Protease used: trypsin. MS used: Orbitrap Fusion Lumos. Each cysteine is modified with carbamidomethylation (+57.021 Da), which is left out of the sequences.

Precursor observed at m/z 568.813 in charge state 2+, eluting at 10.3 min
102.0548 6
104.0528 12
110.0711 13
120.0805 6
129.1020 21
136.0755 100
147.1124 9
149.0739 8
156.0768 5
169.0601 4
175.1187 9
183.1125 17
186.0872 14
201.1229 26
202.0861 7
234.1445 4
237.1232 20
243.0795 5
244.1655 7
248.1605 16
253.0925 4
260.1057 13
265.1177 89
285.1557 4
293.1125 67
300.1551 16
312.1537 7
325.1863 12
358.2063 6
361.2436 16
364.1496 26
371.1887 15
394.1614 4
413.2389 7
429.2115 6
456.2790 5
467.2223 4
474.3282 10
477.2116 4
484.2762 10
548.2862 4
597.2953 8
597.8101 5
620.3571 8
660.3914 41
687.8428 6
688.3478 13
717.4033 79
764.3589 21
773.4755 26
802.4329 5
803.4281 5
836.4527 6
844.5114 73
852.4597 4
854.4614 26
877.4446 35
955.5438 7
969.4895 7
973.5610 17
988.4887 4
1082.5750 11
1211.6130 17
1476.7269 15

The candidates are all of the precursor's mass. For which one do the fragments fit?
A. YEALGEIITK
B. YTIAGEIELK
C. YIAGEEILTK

Option: A; peptide: YEALGEIITK.

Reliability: near certain, 99%
Interpreted peaks: {"102.05": "imm E", "129.10": "y1-H2O", "136.08": "imm Y", "147.11": "y1", "248.16": "y2", "265.12": "a2", "293.11": "b2", "300.16": "LGE internal", "361.24": "y3", "364.15": "b3", "371.19": "EALG internal", "413.24": "LGEI internal", "474.33": "y4", "660.39": "y6", "773.48": "y7", "844.51": "y8", "955.54": "y9-H2O", "973.56": "y9"}